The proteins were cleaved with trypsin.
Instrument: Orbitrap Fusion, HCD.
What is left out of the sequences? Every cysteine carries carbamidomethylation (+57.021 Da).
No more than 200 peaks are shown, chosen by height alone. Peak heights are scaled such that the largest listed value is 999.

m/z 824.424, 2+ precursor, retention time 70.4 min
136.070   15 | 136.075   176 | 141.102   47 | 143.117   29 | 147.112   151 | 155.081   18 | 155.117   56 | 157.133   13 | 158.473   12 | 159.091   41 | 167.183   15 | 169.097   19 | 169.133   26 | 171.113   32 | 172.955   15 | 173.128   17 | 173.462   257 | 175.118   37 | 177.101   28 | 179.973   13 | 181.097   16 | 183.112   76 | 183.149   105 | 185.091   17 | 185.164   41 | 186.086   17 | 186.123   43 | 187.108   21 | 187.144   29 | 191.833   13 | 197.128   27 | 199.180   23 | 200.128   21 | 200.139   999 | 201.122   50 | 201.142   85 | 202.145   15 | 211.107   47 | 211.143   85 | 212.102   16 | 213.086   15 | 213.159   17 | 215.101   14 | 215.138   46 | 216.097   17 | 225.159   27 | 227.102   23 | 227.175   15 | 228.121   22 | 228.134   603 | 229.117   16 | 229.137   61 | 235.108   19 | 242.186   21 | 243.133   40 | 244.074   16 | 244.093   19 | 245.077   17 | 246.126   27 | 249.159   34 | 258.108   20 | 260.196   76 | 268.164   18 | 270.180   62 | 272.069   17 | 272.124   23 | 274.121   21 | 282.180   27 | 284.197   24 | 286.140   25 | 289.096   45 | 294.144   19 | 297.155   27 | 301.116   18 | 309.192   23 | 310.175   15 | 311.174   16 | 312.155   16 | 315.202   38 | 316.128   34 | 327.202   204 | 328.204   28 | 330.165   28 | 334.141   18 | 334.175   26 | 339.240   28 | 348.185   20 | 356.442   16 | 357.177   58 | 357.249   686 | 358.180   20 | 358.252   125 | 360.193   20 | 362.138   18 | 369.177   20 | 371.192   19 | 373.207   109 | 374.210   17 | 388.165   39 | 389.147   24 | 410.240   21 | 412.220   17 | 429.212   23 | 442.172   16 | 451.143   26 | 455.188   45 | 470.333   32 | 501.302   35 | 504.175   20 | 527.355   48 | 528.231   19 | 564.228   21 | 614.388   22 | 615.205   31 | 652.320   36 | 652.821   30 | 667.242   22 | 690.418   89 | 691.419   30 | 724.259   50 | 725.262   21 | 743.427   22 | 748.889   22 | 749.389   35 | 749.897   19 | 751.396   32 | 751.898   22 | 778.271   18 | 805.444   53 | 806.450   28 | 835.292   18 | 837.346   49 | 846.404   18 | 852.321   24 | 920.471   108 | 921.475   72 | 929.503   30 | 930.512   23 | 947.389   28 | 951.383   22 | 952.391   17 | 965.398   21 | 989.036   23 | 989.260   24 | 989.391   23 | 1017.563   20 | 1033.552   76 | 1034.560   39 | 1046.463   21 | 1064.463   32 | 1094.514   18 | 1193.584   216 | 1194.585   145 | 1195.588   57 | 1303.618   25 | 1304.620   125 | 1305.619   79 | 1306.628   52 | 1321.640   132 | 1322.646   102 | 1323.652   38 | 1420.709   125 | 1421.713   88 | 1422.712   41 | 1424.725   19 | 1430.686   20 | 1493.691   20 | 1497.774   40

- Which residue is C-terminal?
  Lysine, i.e. K.

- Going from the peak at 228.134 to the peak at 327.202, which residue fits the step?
  Gap of 99.068 observed, consistent with residue mass 99.068 for valine (V).

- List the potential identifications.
  NIVQCLDDYGIPLK
Match confidence: 99%
Close rivals: none

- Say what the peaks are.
  136.075 [Imm-Y] | 143.117 [GI-CO internal] | 147.112 [y1] | 171.113 [GI internal] | 183.149 [IP-CO internal] | 185.164 [IV-CO internal] | 200.139 [a2] | 201.122 [LD-CO internal] | 201.142 [a2 M+1] | 202.145 [a2 M+2] | 211.107 [b2-NH3] | 211.143 [IP internal] | 213.159 [IV internal] | 228.134 [b2] | 229.117 [LD internal] | 229.137 [b2 M+1] | 242.186 [y2-H2O] | 246.126 [CL-CO internal] | 260.196 [y2] | 268.164 [GIP internal] | 274.121 [CL internal] | 289.096 [QC internal] | 309.192 [b3-H2O] | 310.175 [b3-NH3] | 327.202 [b3] | 328.204 [b3 M+1] | 334.175 [YGI internal] | 339.240 [y3-H2O] | 357.249 [y3] | 358.252 [y3 M+1] | 388.165 [VQC internal] | 389.147 [CLD internal] | 451.143 [DDYG internal] | 470.333 [y4] | 504.175 [CLDD internal] | 527.355 [y5] | 652.320 [y11-H2O^2+] | 652.821 [y11-H2O^2+ M+1] | 690.418 [y6] | 691.419 [y6 M+1] | 805.444 [y7] | 806.450 [y7 M+1] | 920.471 [y8] | 921.475 [y8 M+1] | 1033.552 [y9] | 1034.560 [y9 M+1] | 1193.584 [y10] | 1194.585 [y10 M+1] | 1195.588 [y10 M+2] | 1304.620 [y11-NH3] | 1305.619 [y11-NH3 M+1] | 1306.628 [y11-NH3 M+2] | 1321.640 [y11] | 1322.646 [y11 M+1] | 1323.652 [y11 M+2] | 1420.709 [y12] | 1421.713 [y12 M+1] | 1422.712 [y12 M+2]

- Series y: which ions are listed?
  y1, y2, y3, y4, y5, y6, y7, y8, y9, y10, y11 and y12.

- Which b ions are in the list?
  b2 and b3.

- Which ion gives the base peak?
  The m/z 200.139 peak is a2, meaning the first 2 residues (NI), charge 1+, minus CO.

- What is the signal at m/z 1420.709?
  Peak at m/z 1420.709, assigned y12: the last 12 residues (VQCLDDYGIPLK), charge 1+.